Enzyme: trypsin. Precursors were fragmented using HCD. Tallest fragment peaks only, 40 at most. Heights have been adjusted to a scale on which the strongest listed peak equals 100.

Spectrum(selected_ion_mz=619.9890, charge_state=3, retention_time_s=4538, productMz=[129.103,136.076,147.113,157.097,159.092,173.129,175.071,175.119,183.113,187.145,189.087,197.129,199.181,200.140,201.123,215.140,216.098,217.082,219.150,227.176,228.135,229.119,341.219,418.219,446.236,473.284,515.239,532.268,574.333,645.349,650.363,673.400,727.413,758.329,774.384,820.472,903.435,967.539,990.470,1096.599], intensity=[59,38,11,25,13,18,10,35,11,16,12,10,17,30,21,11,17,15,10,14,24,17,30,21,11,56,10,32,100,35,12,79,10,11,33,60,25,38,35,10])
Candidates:
  GVIDSSGFQFFVTGQLR - 0.90
Elemental formula: C85H128N22O25
Calculated mass: 1856.9421 Da
Mass error: +1.7 ppm
Share of listed intensity explained: 51%
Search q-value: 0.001
Observed mass: 1856.945 Da
Order not shown by the fragments: G1-V2, I3-Q9, G14-L16
Assigned peaks: 175.119 y1, 473.284 y4, 574.333 y5, 673.400 y6, 820.472 y7, 967.539 y8, 157.097 b2, 129.103 a2, 173.129 int VT-CO, 175.071 int SS, 183.113 int VT-H2O, 201.123 int VT, 229.119 int ID
Probably co-isolated: SQNLADELSEELNGWR, 3+, precursor 620.96. Ions: 216.098 b2, 418.219 y3, 532.268 y4, 645.349 y5, 758.329 b7, 903.435 y7, 990.470 y8